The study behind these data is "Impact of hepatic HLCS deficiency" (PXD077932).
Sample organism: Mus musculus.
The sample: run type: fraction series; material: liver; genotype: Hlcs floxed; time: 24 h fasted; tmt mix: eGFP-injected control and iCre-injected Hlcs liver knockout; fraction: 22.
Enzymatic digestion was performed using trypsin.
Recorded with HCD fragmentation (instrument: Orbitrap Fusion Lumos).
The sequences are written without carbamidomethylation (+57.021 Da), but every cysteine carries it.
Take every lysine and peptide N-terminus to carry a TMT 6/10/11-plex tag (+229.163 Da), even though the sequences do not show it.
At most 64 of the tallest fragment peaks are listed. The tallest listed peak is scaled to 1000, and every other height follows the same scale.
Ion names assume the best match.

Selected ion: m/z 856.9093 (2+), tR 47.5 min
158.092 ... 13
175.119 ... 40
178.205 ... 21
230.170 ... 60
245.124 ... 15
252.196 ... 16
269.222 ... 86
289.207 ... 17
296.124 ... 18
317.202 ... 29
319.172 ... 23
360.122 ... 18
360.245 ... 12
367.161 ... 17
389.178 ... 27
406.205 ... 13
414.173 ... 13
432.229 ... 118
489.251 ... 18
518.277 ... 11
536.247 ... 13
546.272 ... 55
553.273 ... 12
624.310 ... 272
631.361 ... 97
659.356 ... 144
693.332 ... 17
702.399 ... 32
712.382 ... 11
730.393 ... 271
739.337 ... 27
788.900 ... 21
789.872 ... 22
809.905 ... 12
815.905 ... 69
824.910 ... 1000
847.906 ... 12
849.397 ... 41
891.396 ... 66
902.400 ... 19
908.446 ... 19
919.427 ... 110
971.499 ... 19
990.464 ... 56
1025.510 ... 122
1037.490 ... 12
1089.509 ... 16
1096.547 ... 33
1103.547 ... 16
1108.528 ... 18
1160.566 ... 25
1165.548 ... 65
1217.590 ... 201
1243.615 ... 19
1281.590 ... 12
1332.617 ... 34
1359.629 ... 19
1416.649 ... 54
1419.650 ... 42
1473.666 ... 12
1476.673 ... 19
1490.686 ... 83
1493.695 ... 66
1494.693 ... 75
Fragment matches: 175.119 (y1+ +R) | 319.172 (y3+ +GS) | 406.205 (y4+ +S) | 553.273 (y5+ +F) | 624.310 (y6+ +A) | 739.337 (y7+ +D) | 1281.590 (y13+) | 317.202 (b1+ +S) | 432.229 (b2+ +D) | 489.251 (b3+ +G) | 546.272 (b4+ +G) | 659.356 (b5+ +L) | 730.393 (b6+ +A) | 1089.509 (b9+ +PM(+15.99)D) | 158.092 (y1-NH3+) | 245.124 (y2-NH3+) | 389.178 (y4-NH3+) | 536.247 (y5-NH3+) | 919.427 (y9-CH4SO+) | 990.464 (y10-CH4SO+) | 1103.547 (y11-CH4SO+) | 1160.566 (y12-CH4SO+) | 1217.590 (y13-CH4SO+) | 1332.617 (y14-CH4SO+) | 712.382 (b6-H2O+) | 1025.510 (b9-CH4SO+) | 1096.547 (b10-CH4SO+) | 1243.615 (b11-CH4SO+) | 289.207 (a1+) | 518.277 (a4+) | 631.361 (a5+) | 702.399 (a6+) | 824.910 (prec-CH4SO++) | 847.906 (prec-H2O++) | 360.122 (internal PM(+15.99)D) | 230.170 (tag ion)
Best candidate: SDGGLAPM(+15.99)DAFSGSR, 0.99
Modified residues: oxidation on M8
Chemical formula: C68[13C]4H114N19[15N]O26S
Matched intensity: 76%
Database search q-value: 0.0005
Source protein: 5-oxoprolinase (Oplah, Q8K010)
Protein positions: 270-284
Order taken from the database: P7-M8, G13-S14